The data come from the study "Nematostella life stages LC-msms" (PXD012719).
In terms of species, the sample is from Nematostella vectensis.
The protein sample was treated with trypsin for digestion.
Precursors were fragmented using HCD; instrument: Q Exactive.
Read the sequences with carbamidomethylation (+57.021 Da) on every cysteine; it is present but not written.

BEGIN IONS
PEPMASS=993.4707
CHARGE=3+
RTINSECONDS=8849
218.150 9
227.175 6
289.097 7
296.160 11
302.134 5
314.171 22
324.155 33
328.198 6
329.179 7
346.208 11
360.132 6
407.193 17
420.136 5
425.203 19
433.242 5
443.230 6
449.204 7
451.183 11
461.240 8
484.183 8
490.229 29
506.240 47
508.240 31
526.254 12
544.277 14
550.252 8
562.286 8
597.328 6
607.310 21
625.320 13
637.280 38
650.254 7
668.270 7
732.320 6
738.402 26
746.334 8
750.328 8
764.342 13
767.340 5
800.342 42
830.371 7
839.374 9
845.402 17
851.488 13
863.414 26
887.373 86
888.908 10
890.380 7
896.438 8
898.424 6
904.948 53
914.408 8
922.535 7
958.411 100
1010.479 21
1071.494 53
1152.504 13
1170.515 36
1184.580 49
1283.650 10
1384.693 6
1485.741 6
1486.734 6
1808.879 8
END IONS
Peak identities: 218.150 is y2; 346.208 is y3; 506.240 is y4; 637.280 is y5; 800.342 is y6; 887.373 is y7; 958.411 is y8; 1071.494 is y9; 1184.580 is y10; 1283.650 is y11; 1384.693 is y12; 1485.741 is y13; 1808.879 is y16; 904.948 is y16++; 314.171 is b3; 461.240 is b4; 562.286 is b5; 764.342 is b7; 863.414 is b8; 1010.479 is b9; 1170.515 is b10; 328.198 is y3-H2O; 329.179 is y3-NH3; 896.438 is y16-NH3++; 296.160 is b3-H2O; 443.230 is b4-H2O; 544.277 is b5-H2O; 746.334 is b7-H2O; 845.402 is b8-H2O; 1152.504 is b10-H2O; 433.242 is a4; 227.175 is LL internal; 289.097 is CQ internal; 302.134 is SDV internal; 324.155 is PPE internal; 360.132 is CQA internal; 420.136 is MCQ internal; 425.203 is PPET internal; 449.204 is SDVF internal; 451.183 is FTSD internal; 484.183 is CPPE internal; 526.254 is PPETT internal; 625.320 is PPETTV internal; 1486.734 is y13 13C
Sequences that fit: {"EAIFTSDVFCPPETTVLLASYMCQAK": "99%"}
Formula: C132H204N30O42S3
Monoisotopic mass: 2977.3912 Da
Error: -0.3 ppm
Matched intensity: 79%
Cleavages seen: 19 of 25
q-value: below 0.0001
Protein: FERM domain-containing protein (NEMVEDRAFT_v1g247943, A7SXF9)
Residues: 112-137
Organism: Nematostella vectensis
Observed mass: 2977.390 Da
Residues whose order the peaks leave open: E1-I3, S6-D7, P11-E13, A25-K26